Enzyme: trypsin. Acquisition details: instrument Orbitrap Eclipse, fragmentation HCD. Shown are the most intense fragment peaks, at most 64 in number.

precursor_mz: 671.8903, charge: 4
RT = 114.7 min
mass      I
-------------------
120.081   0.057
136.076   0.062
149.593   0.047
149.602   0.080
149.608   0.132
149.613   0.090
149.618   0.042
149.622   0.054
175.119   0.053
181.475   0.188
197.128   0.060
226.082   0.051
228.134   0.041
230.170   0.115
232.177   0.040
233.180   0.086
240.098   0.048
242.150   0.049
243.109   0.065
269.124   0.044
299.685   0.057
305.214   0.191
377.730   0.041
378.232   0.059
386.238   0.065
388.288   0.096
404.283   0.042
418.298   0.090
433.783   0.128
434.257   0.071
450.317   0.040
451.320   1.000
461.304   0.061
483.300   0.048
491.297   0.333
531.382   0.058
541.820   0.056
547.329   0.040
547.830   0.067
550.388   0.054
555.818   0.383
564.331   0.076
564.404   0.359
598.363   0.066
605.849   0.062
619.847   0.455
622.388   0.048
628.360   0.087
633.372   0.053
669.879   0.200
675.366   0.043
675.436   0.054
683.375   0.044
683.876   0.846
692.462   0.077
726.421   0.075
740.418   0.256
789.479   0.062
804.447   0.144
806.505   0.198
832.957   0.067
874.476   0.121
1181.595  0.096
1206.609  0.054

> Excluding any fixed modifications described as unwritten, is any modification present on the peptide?
Yep: a TMTpro tag on the N-terminus, a TMTpro tag on K2 and a TMTpro tag on K15.

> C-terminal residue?
K = lysine.

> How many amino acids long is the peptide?
It contains 15 residues.

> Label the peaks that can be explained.
y1 (451.320), y2 (564.404), y3 (692.462), y4 (806.505), b1 (434.257), b2(2+) (433.783), b3(2+) (491.297), b4(2+) (555.818), b5(2+) (619.847), b6(2+) (683.876), b7(2+) (740.418), b8(2+) (804.447), b9(2+) (832.957), y3-NH3 (675.436), y4-NH3 (789.479), b6-NH3(2+) (675.366), b10-H2O(2+) (874.476), IN internal (228.134), QL internal (242.150), NQ internal (243.109), cleaved tag (305.214)

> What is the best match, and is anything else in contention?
{"(tmtpro)-EK(tmtpro)DEQQLQGTINQLK(tmtpro)": "confident"}

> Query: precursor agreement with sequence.
The theoretical m/z is 671.8904, which gives an error of -0.2 ppm.

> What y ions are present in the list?
y1, y2, y3 and y4.